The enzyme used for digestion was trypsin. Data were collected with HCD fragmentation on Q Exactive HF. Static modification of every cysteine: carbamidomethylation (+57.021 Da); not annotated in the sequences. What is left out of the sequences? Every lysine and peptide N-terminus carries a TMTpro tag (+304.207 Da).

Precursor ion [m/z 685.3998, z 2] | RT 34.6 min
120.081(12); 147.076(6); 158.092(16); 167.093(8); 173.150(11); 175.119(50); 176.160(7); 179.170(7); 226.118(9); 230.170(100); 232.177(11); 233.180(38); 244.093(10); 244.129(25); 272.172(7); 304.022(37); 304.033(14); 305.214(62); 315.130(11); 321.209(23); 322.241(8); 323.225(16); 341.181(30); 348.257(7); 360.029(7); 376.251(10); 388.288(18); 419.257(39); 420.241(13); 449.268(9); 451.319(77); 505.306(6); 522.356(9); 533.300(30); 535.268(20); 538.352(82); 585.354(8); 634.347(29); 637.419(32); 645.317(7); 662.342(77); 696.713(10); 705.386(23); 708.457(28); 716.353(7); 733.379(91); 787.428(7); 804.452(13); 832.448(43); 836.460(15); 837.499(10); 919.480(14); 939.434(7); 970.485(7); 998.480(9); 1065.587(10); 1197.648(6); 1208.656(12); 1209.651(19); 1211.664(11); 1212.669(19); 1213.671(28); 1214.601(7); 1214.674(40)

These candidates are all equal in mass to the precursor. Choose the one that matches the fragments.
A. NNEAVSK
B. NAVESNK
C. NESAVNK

The peptide is NNEAVSK (A). Matching the b and y ions to the spectrum gives 11 for A, 3 for B and 3 for C.

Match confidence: confident, 99%
Labelled peaks: 305.214 -> tag ion | 315.130 -> internal NEA | 419.257 -> b_1 | 451.319 -> y_1 | 505.306 -> a_2 | 533.300 -> b_2 | 538.352 -> y_2 | 634.347 -> a_3 | 637.419 -> y_3 | 645.317 -> b_3-17 | 662.342 -> b_3 | 705.386 -> a_4 | 708.457 -> y_4 | 716.353 -> b_4-17 | 733.379 -> b_4 | 804.452 -> a_5 | 832.448 -> b_5 | 837.499 -> y_5 | 919.480 -> b_6